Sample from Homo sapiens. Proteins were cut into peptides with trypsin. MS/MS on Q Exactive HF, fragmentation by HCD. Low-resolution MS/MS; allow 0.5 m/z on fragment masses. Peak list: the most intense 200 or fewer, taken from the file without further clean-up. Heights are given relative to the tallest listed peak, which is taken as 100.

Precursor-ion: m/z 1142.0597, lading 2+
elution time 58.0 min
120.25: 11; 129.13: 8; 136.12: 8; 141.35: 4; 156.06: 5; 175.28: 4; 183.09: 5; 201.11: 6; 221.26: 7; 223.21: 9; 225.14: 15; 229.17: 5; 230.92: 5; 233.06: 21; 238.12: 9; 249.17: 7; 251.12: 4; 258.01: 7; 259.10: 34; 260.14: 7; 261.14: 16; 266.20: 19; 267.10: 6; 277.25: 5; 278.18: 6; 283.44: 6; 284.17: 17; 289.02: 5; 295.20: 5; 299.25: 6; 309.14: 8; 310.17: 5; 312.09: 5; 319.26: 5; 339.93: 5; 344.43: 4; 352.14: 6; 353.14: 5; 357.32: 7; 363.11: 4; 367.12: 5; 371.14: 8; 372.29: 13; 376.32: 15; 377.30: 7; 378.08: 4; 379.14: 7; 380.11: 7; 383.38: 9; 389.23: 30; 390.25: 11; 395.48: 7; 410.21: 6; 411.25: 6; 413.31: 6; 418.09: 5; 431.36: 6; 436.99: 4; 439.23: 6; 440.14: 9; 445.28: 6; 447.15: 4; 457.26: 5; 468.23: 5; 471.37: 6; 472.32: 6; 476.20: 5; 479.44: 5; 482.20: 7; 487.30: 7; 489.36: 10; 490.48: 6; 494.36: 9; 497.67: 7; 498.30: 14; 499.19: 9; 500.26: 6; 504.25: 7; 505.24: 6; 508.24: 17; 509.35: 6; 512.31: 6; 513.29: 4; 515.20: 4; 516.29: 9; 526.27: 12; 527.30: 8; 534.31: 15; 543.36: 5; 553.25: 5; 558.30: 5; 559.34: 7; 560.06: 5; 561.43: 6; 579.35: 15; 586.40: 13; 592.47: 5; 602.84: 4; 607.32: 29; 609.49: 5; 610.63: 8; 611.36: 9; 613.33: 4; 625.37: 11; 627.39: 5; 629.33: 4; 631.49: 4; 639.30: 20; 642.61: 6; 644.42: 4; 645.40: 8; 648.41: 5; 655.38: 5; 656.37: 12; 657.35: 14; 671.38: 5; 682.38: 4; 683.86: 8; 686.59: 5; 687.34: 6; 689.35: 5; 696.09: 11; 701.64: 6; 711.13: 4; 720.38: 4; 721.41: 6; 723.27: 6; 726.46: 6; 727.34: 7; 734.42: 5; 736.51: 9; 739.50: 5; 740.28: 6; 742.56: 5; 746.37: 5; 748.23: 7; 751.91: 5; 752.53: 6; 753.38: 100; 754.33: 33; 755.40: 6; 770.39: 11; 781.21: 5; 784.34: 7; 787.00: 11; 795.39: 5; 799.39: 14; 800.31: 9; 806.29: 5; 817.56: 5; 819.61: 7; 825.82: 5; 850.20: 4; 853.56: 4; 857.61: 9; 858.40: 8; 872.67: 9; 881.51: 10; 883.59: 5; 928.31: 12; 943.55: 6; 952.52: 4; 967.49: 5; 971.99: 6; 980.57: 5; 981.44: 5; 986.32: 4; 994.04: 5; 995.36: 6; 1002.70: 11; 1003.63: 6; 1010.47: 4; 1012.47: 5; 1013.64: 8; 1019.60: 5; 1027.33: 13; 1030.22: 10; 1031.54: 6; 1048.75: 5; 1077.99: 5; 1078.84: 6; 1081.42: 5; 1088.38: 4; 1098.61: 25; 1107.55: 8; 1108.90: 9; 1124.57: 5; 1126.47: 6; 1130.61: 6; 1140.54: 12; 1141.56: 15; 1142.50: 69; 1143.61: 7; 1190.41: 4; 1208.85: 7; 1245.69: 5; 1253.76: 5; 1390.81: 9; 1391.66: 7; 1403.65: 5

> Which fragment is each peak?
284.17 = y2 +HK, 371.14 = y3 +S, 534.31 = y4 +Y, 799.39 = y6 +HQ, 928.31 = y7 +E, 1027.33 = y8 +V, 1253.76 = y10 +II, 1390.81 = y11 +H, 696.09 = y11++, 277.25 = b2 +[Acetyl]-SF, 1030.22 = b8, 266.20 = y2-H2O, 516.29 = y4-H2O, 259.10 = b2-H2O, 372.29 = b3-H2O, 487.30 = b4-H2O, 1012.47 = b8-H2O, 249.17 = a2, 120.25 = imm F, 136.12 = imm Y, 800.31 = y6 isotope, 1391.66 = y11 isotope

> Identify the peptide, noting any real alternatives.
[Acetyl]-SFIDPYQHIIVEHQYSHK
Confidence: 99%